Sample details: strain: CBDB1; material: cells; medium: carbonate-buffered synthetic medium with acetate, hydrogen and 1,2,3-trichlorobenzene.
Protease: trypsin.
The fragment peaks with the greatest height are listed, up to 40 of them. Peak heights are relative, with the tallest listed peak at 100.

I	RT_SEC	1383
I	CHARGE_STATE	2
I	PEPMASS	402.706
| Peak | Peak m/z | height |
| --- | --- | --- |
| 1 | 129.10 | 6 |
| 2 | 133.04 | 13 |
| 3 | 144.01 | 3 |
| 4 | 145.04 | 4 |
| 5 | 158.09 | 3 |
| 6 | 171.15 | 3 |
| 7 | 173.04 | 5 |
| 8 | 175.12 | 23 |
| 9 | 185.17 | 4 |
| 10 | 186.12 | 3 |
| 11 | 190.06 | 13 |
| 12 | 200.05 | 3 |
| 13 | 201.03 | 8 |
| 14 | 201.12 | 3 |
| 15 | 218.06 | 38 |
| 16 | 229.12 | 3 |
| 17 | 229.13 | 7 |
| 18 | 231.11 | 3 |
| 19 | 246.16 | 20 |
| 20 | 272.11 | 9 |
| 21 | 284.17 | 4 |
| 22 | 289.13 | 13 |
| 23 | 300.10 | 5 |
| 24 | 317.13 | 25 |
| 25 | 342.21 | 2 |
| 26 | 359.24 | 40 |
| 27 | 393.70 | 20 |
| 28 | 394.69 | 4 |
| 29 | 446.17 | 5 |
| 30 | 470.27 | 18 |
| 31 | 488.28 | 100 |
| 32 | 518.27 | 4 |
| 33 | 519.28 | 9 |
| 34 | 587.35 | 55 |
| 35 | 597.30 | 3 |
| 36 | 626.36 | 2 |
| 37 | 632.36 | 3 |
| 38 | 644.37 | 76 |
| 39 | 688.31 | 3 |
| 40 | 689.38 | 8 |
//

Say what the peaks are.
y1 +R = 175.12 | y2 +A = 246.16 | y3 +I = 359.24 | y4 +E = 488.28 | y5 +V = 587.35 | y6 +G = 644.37 | b2 +C(cam)G = 218.06 | b3 +V = 317.13 | b4 +E = 446.17 | y1-NH3 = 158.09 | y2-NH3 = 229.13 | y3-NH3 = 342.21 | y4-H2O = 470.27 | y6-H2O = 626.36 | b2-H2O = 200.05 | a1 = 133.04 | a2 = 190.06 | a3 = 289.13 | prec-H2O++ = 393.70 | VE-CO internal = 201.12 | VE internal = 229.12

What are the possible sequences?
1. C(cam)GVEIAR, near certain

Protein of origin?
DNA-directed RNA polymerase subunit beta' (rpoC, Q3ZX00), residues 78 to 84.

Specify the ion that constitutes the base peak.
Ion y4 is the peak at m/z 488.28: the last 4 residues (EIAR), charge 1+.

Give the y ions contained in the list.
y1, y2, y3, y4, y5 and y6.

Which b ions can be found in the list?
b2, b3 and b4.